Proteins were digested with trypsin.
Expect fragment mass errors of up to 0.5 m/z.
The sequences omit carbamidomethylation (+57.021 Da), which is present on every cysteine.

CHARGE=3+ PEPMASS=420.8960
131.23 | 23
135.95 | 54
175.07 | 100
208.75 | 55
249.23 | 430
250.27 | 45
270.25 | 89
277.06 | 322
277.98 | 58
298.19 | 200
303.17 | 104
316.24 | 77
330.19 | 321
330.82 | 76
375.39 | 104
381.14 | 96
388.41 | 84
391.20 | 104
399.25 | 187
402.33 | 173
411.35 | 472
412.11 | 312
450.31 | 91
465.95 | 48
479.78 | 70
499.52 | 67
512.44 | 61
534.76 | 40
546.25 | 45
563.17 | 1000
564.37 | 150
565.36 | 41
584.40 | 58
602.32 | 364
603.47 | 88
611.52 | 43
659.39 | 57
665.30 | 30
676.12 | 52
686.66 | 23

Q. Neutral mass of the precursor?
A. 1259.666 Da, which is the difference m/z − 1.00728 multiplied by 3.

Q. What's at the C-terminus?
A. Residue: arginine (R).

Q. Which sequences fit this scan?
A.
  LRELM[Oxidation]GELQR: confident

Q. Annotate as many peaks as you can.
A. 602.32 y5 | 330.19 b5++ | 399.25 b3 | 303.17 y2 | 375.39 y6++ | 175.07 y1 | 381.14 b3-H2O | 270.25 b2 | 603.47 y5 isotope | 479.78 b8++ | 512.44 b4 | 659.39 b5 | 208.75 y3++ | 534.76 b9-H2O++

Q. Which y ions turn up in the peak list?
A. y1, y2, y3, y5 and y6.

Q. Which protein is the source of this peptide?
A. E3 ubiquitin-protein ligase TRIM32 (TRIM32, Q13049), residues 156 to 165.

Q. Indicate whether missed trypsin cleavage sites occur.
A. 1 left uncut: after R2.